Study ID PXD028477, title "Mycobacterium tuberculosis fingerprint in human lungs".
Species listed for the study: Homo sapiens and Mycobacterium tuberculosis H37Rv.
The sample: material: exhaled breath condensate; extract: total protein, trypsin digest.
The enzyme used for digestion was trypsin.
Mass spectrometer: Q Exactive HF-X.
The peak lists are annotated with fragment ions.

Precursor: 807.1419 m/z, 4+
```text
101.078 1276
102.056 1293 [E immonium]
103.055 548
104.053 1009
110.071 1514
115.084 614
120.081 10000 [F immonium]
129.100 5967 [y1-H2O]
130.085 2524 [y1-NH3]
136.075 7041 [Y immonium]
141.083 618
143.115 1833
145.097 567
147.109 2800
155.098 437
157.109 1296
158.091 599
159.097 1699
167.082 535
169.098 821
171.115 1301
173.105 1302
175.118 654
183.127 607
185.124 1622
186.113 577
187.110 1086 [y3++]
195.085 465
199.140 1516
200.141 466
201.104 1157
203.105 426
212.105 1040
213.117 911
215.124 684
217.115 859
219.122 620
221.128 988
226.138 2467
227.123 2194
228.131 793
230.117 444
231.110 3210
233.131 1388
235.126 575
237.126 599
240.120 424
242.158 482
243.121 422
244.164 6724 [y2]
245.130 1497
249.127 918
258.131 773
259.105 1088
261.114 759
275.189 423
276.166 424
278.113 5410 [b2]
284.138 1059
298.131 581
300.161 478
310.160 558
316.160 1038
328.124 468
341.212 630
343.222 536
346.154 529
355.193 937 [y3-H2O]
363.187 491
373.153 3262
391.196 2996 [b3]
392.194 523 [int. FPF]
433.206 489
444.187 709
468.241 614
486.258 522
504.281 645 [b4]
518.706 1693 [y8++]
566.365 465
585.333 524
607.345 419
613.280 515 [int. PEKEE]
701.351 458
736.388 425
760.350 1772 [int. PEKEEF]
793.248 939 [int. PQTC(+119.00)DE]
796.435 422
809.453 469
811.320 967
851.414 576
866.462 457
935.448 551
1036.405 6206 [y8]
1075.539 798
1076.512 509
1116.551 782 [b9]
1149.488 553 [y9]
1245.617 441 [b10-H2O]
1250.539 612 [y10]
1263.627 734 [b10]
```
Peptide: YNILPEKEEFPFALGVQTLPQTC(+119.00)DEPK (0.35)
Precursor neutral mass: 3224.538 Da